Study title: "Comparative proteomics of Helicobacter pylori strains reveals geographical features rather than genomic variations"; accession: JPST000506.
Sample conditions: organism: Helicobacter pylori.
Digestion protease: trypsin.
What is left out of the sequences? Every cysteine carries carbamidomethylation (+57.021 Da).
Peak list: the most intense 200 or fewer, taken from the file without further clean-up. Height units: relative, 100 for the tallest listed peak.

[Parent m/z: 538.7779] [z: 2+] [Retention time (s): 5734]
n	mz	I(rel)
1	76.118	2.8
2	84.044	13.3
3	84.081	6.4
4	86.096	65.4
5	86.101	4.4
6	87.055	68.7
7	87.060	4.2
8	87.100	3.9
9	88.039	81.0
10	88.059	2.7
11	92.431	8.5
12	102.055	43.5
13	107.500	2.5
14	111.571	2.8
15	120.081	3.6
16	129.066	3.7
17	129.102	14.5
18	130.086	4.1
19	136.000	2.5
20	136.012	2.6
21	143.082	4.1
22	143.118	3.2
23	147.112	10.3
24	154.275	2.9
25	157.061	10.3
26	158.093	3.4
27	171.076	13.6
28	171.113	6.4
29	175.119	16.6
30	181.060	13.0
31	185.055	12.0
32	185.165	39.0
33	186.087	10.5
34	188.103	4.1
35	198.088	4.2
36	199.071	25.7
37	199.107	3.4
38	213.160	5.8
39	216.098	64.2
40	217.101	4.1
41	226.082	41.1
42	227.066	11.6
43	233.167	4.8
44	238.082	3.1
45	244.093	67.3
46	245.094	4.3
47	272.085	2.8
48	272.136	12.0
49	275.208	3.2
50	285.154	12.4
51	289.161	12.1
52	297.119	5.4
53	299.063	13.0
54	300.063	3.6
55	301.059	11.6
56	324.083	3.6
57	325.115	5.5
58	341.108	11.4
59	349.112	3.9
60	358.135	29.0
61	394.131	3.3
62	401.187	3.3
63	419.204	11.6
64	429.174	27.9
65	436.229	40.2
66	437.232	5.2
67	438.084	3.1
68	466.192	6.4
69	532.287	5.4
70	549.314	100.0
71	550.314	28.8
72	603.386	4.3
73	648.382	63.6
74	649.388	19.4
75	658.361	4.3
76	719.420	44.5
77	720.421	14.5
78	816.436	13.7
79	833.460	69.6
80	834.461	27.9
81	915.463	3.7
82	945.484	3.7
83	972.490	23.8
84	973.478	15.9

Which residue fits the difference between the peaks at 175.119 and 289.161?
Observed difference: 114.042. Matching residue: asparagine (N). Residue mass: 114.043.

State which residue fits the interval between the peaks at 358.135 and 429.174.
The gap equals 71.039 and corresponds to alanine (A), which has a residue mass of 71.037.

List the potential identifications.
NENAVLFNR (prob. 99%)

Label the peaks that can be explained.
mz,ion
84.044,immonium E-H2O
86.096,immonium L/I
87.055,a1
102.055,immonium E
120.081,immonium F
143.118,int(AV-CO)
158.093,y1-NH3
171.113,int(AV)
175.119,y1
185.165,int(VL-CO)
186.087,int(NA)
213.160,int(VL)
216.098,a2
217.101,a2 iso1
226.082,b2-H2O
227.066,b2-NH3
244.093,b2
245.094,b2 iso1
272.136,y2-NH3
285.154,int(NAV)
289.161,y2
341.108,b3-NH3
358.135,b3
419.204,y3-NH3
429.174,b4
436.229,y3
437.232,y3 iso1
532.287,y4-NH3
549.314,y4
550.314,y4 iso1
648.382,y5
649.388,y5 iso1
719.420,y6
720.421,y6 iso1
816.436,y7-NH3
833.460,y7
834.461,y7 iso1
945.484,y8-NH3